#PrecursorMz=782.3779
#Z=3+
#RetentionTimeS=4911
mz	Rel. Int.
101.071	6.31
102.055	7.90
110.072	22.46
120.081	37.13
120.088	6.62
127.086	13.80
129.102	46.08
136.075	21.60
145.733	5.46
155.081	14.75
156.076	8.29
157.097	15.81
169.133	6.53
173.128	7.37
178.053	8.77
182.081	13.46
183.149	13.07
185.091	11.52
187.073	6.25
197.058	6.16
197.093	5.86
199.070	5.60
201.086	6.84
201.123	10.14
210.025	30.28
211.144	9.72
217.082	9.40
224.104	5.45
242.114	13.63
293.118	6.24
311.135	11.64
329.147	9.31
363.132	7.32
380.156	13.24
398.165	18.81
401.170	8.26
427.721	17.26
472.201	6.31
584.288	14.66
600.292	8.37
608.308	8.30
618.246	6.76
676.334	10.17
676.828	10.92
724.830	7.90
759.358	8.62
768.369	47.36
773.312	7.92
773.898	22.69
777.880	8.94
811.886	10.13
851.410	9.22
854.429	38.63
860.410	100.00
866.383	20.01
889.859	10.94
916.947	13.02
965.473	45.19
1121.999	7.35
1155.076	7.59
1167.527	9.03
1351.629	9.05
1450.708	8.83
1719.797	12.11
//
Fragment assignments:
- 854.429: y6
- 427.721: y6²⁺
- 584.288: y9²⁺ +PTD
- 1351.629: y11 +PS
- 676.334: y11²⁺
- 768.369: y13²⁺ +PS
- 811.886: y14²⁺ +S
- 1719.797: y15 +P
- 860.410: y15²⁺
- 916.947: y16²⁺ +I
- 965.473: y17²⁺ +P
- 155.081: b2 +GP
- 242.114: b3 +S
- 329.147: b4 +S
- 759.358: y13-H2O²⁺
- 851.410: y15-H2O²⁺
- 224.104: b3-H2O
- 311.135: b4-H2O
- 398.165: b5-H2O
- 608.308: b7-H2O
- 127.086: a2
- 157.097: int. PS-CO
- 183.149: int. PI-CO
- 185.091: int. PS
- 199.070: int. TD-H2O
- 211.144: int. PI
- 217.082: int. TD
- 401.170: int. SPTD
- 120.081: imm F
Best candidate: GPSSSPIPSPSPSPTDPKRC(+57.02)FF
Confidence in the match: 99%
Modified residues: carbamidomethylation on C20; Elemental formula: C104H157N27O33S; Calculated monoisotopic mass: 2344.1158 Da; Cleavages seen: 11 of 21; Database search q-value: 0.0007; From protein: Protein kinase C gamma type (PRKCG, P05129); Peptide ends: one end was not made by the enzyme

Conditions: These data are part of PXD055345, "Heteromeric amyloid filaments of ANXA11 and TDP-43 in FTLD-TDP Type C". Taxonomy: Homo sapiens. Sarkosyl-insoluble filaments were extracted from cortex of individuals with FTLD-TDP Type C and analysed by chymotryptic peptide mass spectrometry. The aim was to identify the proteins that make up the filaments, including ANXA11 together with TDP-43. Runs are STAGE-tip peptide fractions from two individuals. The sample: material: prefrontal cortex, sarkosyl-insoluble filament extract; clinical group: FTLD-TDP type C; extract: sarkosyl-insoluble, chymotrypsin digest; fraction: 1. The sample was digested using chymotrypsin. Instrument: Q Exactive Plus (fragmentation by HCD).